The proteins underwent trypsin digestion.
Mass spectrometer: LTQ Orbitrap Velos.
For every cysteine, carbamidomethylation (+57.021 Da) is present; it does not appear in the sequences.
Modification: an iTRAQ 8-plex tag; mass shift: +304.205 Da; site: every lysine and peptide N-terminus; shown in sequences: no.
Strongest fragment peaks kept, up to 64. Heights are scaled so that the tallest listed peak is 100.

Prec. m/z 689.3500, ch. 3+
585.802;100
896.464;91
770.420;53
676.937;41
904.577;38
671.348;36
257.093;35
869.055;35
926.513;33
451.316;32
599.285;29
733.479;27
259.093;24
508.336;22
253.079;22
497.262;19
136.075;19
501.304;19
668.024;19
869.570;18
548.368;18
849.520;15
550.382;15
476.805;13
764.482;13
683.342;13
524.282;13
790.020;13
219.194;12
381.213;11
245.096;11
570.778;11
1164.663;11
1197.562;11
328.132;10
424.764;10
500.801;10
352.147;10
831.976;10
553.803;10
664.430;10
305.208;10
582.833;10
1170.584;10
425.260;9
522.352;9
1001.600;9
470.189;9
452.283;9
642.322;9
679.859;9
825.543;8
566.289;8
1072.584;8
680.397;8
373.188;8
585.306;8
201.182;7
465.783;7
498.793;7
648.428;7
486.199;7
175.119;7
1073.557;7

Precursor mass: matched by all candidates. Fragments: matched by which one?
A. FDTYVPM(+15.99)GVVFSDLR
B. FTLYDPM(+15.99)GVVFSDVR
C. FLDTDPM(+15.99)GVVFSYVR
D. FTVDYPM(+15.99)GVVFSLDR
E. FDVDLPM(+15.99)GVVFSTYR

FLDTDPM(+15.99)GVVFSYVR, labeled C. Matched b and y ions by option: 2 for A, 2 for B, 12 for C, 2 for D and 2 for E.

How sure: 0.90
Peaks accounted for: 136.075 is imm. Y, 175.119 is y1, 452.283 is b1, 524.282 is y4, 553.803 is y10-64(2+), 585.802 is y10(2+), 668.024 is precursor-64(3+), 671.348 is y5, 680.397 is b3, 683.342 is precursor-18(3+), 770.420 is y6, 896.464 is b5, 926.513 is y8, 1073.557 is y9, 1170.584 is y10, 1197.562 is b8